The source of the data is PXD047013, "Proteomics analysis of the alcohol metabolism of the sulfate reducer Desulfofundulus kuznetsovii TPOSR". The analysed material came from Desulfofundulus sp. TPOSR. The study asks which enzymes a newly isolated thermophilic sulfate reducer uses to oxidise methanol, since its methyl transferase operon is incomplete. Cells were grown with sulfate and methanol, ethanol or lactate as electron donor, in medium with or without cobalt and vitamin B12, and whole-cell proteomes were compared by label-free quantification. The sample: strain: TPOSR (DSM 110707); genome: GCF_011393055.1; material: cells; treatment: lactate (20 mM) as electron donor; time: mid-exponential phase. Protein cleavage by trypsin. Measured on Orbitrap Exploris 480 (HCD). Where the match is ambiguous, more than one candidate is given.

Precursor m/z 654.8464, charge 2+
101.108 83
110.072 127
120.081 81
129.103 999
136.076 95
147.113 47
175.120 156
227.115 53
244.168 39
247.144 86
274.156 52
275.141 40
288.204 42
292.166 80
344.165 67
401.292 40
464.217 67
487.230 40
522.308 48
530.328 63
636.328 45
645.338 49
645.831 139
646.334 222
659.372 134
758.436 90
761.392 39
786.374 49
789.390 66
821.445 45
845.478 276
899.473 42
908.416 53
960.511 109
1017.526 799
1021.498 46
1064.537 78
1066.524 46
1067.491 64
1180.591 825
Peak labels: y1 +R (175.120), y2 +L (288.204), y3 +I (401.292), y4 +E (530.328), y5 +E (659.372), y6 +V (758.436), y7 +S (845.478), y8 +D (960.511), y9 +G (1017.526), y10 +Y (1180.591), b2 +KY (292.166), b4 +GD (464.217), b8 (908.416), b9 +I (1021.498), b2-18 (274.156), b2-17 (275.141), a1 (101.108), prec-18^2 (645.831), prec-17^2 (646.334), imm. Y (136.076)
Proposed sequence: KYGDSVEEILR
How sure: confident
Modifications: none
Share of listed intensity explained: 62%
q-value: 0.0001
From protein: DNA repair protein RecN (SAMN02745219_02221, A0A1M6I6M8)
Observed mass: 1307.678 Da